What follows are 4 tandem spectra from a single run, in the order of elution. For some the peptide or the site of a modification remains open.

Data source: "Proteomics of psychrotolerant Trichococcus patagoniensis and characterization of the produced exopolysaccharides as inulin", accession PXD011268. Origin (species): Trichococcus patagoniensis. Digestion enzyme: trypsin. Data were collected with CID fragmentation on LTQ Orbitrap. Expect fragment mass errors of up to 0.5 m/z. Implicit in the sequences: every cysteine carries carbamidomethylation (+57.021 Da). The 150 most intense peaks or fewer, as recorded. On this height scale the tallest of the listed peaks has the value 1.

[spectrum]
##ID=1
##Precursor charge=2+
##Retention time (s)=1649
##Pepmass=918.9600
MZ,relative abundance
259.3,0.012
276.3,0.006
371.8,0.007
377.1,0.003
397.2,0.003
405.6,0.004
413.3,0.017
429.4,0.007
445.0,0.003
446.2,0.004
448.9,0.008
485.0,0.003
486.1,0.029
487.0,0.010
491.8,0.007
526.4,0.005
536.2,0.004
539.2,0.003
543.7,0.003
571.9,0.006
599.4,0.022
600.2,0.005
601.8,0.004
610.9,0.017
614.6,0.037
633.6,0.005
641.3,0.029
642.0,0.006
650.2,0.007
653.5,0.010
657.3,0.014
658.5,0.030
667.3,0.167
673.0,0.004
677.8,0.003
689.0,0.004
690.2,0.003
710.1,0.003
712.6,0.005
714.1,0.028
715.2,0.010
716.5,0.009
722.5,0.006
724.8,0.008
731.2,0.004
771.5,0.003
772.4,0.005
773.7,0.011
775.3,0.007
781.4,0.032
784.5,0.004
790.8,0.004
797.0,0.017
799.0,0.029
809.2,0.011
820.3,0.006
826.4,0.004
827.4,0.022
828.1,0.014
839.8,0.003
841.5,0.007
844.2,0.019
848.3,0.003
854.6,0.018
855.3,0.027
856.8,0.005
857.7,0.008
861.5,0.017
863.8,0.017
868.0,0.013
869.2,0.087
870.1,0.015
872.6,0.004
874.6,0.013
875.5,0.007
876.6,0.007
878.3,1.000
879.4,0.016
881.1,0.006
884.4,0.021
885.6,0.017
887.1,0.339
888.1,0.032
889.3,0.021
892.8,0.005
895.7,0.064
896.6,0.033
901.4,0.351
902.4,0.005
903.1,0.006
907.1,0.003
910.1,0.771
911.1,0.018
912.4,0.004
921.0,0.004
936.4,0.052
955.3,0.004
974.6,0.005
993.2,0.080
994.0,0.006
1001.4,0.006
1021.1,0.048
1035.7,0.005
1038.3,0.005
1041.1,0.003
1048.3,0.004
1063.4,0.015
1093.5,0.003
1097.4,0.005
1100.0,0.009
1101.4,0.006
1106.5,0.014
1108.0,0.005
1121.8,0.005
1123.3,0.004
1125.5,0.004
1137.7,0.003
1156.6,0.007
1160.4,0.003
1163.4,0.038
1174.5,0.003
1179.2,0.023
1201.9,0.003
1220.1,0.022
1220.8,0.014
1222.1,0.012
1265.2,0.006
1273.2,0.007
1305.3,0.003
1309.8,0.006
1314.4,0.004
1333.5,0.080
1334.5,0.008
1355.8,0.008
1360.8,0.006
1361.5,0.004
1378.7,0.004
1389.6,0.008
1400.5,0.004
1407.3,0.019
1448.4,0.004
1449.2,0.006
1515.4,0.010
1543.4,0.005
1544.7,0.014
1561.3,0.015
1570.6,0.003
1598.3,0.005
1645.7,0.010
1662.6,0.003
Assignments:
641.3	y5
799.0	y7
936.4	y8
993.2	y9
1163.4	y11
1333.5	y13
667.3	y13^2
855.3	y16^2
901.4	b9
486.1	b4-H2O
714.1	b7-NH3
827.4	b8-NH3
884.4	b9-NH3
910.1	p-H2O^2
715.2	b7-NH3 M+1
902.4	b9 M+1
1334.5	y13 M+1
Candidates:
#1 QM[Oxidation]LDLGGLGHSAS[Formyl]LHTR, favoured, 75%
#2 QM[Oxidation]LDLGGLGHS[Formyl]ASLHTR, outside chance, 5%
#3 QM[Oxidation]LDLGGLGHSASLHT[Formyl]R, outside chance, 5%
#4 anything else, outside chance, 15%

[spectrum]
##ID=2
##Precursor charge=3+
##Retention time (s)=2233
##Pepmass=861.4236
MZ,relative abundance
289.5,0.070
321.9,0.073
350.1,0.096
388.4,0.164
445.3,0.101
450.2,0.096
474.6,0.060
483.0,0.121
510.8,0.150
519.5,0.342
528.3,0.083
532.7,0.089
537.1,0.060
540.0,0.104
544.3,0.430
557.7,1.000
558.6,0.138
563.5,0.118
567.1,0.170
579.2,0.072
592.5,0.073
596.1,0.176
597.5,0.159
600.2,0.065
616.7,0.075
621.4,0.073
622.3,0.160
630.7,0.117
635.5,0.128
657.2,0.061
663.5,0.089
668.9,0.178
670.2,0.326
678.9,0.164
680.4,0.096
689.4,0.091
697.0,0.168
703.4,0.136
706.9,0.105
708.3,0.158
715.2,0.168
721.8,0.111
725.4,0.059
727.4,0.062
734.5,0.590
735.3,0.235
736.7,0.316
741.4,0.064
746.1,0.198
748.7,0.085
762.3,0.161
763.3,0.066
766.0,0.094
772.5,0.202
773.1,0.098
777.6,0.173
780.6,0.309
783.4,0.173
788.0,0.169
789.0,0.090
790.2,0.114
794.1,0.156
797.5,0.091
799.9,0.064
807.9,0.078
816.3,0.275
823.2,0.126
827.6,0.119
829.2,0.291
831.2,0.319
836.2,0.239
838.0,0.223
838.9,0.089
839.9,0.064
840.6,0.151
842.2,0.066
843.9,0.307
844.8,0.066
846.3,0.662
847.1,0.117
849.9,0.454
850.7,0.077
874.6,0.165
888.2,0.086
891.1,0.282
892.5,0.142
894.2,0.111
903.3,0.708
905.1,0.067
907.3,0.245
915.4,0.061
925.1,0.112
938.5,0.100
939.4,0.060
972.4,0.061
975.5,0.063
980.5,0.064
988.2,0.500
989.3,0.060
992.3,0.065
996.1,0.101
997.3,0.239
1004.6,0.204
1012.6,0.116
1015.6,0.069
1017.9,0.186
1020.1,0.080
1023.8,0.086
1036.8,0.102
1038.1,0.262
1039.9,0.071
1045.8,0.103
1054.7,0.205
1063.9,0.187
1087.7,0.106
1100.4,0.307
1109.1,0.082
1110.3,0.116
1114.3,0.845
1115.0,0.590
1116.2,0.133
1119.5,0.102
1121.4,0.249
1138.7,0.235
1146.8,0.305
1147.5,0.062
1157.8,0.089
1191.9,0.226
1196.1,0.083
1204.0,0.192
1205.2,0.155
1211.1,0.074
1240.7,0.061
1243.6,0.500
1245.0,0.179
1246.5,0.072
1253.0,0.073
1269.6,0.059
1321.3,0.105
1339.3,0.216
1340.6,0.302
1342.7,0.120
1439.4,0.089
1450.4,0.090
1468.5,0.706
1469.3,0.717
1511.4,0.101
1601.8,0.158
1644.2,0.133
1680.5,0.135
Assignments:
903.3	y8
1114.3	y10
557.7	y10^2
1243.6	y11
622.3	y11^2
773.1	y14^2
846.3	y15^2
938.5	y17^2
1020.1	y18^2
544.3	b5
519.5	b9^2
670.2	b12^2
1468.5	b13
734.5	b13^2
783.4	b14^2
840.6	b15^2
Candidates:
#1 NN[Deamidated]KVSYAIFSDVEPNPTTDTVNR, uncertain, 60%
#2 N[Deamidated]NKVSYAIFSDVEPNPTTDTVNR, outside chance, 35%

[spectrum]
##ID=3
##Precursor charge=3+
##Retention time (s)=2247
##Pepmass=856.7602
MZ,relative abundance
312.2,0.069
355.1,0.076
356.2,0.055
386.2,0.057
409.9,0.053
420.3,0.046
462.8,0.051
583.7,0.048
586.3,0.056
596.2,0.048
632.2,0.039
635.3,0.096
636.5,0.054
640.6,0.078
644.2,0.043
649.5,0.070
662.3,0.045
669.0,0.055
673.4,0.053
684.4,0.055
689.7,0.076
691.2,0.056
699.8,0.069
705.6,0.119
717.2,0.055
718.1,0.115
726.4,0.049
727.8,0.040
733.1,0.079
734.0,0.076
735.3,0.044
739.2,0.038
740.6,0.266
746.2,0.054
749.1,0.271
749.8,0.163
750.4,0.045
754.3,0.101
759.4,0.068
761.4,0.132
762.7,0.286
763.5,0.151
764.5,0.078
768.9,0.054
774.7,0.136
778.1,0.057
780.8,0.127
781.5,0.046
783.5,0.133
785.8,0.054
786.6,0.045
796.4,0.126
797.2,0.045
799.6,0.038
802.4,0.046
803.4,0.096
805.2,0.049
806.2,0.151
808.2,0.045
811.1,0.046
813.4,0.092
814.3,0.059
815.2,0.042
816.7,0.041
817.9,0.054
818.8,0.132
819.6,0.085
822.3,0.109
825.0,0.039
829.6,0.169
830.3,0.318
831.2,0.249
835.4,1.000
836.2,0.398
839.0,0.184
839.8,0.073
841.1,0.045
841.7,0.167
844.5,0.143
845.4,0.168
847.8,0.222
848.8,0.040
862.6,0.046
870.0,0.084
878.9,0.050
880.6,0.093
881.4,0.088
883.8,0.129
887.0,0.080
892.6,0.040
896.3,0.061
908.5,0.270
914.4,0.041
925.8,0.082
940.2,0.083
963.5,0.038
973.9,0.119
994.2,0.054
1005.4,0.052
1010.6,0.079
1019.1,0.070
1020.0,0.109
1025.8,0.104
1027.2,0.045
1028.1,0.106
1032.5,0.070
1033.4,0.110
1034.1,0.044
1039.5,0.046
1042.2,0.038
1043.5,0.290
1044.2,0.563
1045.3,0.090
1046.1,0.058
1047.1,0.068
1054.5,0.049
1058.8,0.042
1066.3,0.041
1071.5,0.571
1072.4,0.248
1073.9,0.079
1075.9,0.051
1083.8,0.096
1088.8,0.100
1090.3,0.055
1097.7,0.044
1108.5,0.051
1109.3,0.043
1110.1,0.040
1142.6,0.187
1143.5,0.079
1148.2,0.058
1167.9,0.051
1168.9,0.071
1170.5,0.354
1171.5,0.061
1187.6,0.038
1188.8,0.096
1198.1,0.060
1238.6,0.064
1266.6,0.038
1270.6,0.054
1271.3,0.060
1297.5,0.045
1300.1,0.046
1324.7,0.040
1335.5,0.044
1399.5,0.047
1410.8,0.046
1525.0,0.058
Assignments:
761.4	y6
908.5	y7
1071.5	y8
1170.5	y9
762.7	y12^2
883.8	y14^2
940.2	y15^2
780.8	y18^3
803.4	b6
1044.2	b8
1270.6	b10
749.8	b12^2
1033.4	b16^2 or y16^2
1045.3	b8 M+1
1072.4	y8 M+1
1171.5	y9 M+1
Candidates:
#1 NNM[Oxidation]QWIKLPEKVYFEENS[Formyl]VR, favoured, 75%
#2 anything else, outside chance, 25%

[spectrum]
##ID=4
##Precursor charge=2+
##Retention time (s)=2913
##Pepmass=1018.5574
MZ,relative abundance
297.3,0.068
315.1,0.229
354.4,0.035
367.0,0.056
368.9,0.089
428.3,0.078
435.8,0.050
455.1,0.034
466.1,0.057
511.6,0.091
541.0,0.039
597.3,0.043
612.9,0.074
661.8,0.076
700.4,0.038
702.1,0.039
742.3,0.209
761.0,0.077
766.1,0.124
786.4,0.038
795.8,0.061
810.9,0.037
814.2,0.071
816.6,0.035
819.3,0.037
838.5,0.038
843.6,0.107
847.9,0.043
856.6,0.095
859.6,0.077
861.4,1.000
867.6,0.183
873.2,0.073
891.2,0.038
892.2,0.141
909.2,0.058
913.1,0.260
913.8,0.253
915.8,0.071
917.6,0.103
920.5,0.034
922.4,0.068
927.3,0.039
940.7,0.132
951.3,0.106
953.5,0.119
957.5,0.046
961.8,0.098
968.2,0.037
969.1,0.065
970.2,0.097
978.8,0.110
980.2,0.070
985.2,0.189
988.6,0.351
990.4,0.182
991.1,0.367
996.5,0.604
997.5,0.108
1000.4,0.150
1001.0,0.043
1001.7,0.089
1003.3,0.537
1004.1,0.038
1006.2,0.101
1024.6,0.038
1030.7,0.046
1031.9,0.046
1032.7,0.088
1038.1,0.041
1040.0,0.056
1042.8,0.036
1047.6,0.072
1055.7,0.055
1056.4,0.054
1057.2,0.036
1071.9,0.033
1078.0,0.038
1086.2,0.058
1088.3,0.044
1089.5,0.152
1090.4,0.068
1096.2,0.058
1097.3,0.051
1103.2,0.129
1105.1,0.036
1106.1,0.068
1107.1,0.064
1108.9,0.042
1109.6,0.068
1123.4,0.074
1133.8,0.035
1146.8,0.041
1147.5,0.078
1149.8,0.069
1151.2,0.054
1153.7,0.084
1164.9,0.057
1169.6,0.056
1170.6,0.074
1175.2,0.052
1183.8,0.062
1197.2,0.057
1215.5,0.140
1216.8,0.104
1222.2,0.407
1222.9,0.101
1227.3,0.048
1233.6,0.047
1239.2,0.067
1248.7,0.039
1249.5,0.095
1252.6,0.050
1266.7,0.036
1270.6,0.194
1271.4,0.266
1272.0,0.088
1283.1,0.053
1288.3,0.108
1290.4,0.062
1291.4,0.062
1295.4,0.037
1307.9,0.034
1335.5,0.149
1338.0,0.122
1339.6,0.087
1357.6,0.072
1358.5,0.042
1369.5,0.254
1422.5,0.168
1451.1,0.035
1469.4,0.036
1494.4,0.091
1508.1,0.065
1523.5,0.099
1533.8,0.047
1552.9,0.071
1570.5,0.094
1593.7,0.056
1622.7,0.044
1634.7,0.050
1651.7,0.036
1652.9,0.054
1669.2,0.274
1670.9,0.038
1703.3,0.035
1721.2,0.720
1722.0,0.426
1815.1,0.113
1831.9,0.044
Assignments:
367.0	y3
466.1	y4
766.1	y7
867.6	y8
1109.6	y10
1222.2	y11
1335.5	y12
1422.5	y13
861.4	y16^2
961.8	y18^2
315.1	b3
927.3	b9
1056.4	b10
1169.6	b11
1270.6	b12
1357.6	b13
597.3	b6-NH3
1252.6	b12-H2O
1339.6	b13-H2O
786.4	a8
1057.2	b10 M+1
1358.5	b13 M+1
Candidates:
#1 NSIPTTSILT[Formyl]ITSNVVYGK, probable, 90%